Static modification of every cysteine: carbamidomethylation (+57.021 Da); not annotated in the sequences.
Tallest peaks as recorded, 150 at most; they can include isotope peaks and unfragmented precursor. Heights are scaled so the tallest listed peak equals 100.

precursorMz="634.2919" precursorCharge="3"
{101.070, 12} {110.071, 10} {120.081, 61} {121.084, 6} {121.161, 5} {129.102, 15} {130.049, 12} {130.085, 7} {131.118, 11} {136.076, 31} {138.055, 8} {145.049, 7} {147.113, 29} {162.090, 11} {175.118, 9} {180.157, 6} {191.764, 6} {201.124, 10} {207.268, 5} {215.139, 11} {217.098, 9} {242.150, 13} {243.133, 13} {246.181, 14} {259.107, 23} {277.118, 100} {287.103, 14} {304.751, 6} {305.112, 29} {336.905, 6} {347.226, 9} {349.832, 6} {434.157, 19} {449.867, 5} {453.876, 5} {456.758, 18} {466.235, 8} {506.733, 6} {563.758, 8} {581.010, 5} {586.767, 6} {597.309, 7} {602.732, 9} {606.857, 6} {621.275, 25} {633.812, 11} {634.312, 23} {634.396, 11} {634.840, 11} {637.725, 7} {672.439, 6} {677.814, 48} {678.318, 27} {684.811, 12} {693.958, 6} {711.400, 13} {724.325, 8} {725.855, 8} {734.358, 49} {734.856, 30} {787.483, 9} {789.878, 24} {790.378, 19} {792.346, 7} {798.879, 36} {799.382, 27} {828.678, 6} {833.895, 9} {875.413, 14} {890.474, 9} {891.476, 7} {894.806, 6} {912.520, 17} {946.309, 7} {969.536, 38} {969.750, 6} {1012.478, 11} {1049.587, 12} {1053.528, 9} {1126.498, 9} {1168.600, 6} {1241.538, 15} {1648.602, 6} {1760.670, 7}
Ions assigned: 277.118 a2, 120.081 imm F, 734.358 y12++, 677.814 y11++, 798.879 y13++, 136.076 imm Y, 734.856 y12++ isotope, 147.113 y1, 305.112 b2, 678.318 y11++ isotope, 799.382 y13++ isotope, 621.275 y10++, 789.878 y13-H2O++, 434.157 b3, 790.378 y13-H2O++ isotope, 1241.538 y10, 129.102 y1-H2O, 875.413 y7, 246.181 y2, 287.103 b2-H2O, 243.133 internal EI, 130.049 a1, 1012.478 y8, 215.139 internal EI-CO, 201.124 internal TV, 110.071 imm H, 1126.498 y9, 347.226 y3, 563.758 y9++, 725.855 y12-NH3++, 130.085 y1-NH3, 121.084 imm F isotope, 506.733 y8++
Interpretation: (ac)-DFEIIDNHDYSYTVK, very strong, 99%
Modifications: acetylation on the N-terminus
Chemical formula: C86H121N19O30
Theoretical neutral mass: 1899.8527 Da
Precursor mass error: +0.6 ppm
Share of listed intensity explained: 61%
Protein's organism: Homo sapiens
Residues the ladder does not order: D1-F2, D9-Y12

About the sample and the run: In terms of species, the sample is from Homo sapiens. The proteins were cleaved with trypsin. MS2 fragmentation method: HCD.